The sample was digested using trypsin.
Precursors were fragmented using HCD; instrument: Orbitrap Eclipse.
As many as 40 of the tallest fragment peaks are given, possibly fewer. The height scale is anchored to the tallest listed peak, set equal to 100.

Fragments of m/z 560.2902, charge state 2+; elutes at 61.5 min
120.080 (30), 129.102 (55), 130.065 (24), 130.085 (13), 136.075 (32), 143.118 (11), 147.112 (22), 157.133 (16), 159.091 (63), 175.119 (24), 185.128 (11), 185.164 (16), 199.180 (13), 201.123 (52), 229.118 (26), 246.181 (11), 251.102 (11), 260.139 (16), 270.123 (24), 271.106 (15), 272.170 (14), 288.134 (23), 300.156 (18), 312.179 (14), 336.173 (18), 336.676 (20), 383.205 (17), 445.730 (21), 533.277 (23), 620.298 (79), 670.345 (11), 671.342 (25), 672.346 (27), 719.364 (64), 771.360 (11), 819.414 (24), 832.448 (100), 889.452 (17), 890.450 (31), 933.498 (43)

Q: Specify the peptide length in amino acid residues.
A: 9 residues in total.

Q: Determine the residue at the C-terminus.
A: Arginine, written R.

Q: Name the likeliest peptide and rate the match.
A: WTLVSEQTR (firm, 99%)

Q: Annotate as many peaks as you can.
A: 175.12 -> y1; 620.30 -> y5; 719.36 -> y6; 832.45 -> y7; 933.50 -> y8; 288.13 -> b2; 270.12 -> b2-H2O; 383.21 -> b3-H2O; 260.14 -> a2; 159.09 -> imm. W